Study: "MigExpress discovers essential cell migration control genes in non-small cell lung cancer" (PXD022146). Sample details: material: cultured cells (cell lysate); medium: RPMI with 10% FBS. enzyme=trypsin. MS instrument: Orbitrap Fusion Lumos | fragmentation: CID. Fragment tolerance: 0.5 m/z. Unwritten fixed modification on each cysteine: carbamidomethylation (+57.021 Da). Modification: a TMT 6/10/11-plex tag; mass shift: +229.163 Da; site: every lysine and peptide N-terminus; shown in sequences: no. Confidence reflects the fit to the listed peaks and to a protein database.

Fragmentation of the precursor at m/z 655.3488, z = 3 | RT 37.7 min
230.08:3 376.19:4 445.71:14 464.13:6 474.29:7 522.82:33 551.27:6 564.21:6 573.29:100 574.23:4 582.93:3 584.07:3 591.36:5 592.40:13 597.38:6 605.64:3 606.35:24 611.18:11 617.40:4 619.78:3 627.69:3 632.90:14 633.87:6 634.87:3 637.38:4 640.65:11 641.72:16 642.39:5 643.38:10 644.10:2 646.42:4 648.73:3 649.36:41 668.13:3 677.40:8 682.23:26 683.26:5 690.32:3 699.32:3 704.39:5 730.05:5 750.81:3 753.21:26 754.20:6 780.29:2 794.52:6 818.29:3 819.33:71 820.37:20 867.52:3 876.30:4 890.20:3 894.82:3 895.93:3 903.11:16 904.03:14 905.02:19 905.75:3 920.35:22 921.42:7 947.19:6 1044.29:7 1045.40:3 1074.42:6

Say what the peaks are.
445.71,y_8²⁺
464.13,y_4
474.29,y_9²⁺
522.82,y_10²⁺
573.29,y_11²⁺
591.36,b_3
606.35,b_9²⁺
611.18,y_5
632.90,b_10-H2O²⁺
641.72,b_10²⁺
649.36,precursor-H2O³⁺
677.40,b_11²⁺
682.23,y_6
683.26,y_6 M+1
704.39,b_4
750.81,b_12²⁺
753.21,y_7
754.20,y_7 M+1
819.33,b_5
820.37,b_5 M+1
890.20,y_8
920.35,b_6
921.42,b_6 M+1
1044.29,y_10
1045.40,y_10 M+1
1074.42,b_8

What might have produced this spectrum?
* ITFLDTPGHAAFSAMR: firm

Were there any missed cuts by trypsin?
It has none.

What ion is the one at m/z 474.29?
At m/z 474.29: y_9²⁺, corresponding to the last 9 residues (GHAAFSAMR), charge 2+.

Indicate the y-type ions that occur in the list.
y4, y5, y6, y7, y8, y9, y10 and y11.